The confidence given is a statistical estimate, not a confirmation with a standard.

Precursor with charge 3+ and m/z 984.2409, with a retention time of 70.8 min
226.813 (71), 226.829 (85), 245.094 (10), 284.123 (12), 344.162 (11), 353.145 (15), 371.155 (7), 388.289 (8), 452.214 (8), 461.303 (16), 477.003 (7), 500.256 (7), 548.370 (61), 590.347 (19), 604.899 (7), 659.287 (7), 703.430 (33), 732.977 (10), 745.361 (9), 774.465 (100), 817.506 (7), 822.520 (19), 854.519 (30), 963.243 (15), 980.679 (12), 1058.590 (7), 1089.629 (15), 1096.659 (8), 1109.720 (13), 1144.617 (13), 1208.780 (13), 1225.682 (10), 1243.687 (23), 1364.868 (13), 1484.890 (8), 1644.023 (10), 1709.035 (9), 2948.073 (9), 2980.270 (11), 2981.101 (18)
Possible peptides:
1) (+304.21)-GVELAPGESVPM(+15.99)VGVVEK(+304.21)PK(+304.21), probability 0.99
Modified residues: a TMTpro tag on the N-terminus, oxidation on M12, a TMTpro tag on K18 and a TMTpro tag on K20
Molecular formula: C114[13C]21H227N25[15N]6O38S
Monoisotopic mass: 2949.7031 Da
Mass error: -0.7 ppm
Bond coverage: 11 of 19
Measured neutral mass: 2949.701 Da
Fragment ions: 245.094: PM(+15.99) internal; 284.123: PGE internal; 344.162: VPM(+15.99) internal; 371.155: PGES internal; 461.303: b2; 500.256: PM(+15.99)VGV internal; 548.370: y2; 590.347: b3; 604.899: y5²⁺; 703.430: b4; 774.465: b5; 822.520: y10-CH4SO²⁺; 854.519: y10²⁺; 980.679: y3; 1109.720: y4; 1144.617: b9; 1208.780: y5; 1225.682: b10-H2O; 1243.687: b10; 1364.868: y7; 1644.023: y10-CH4SO

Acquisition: Peptides were generated by digestion with trypsin. The mass spectrometer was Orbitrap Fusion Lumos.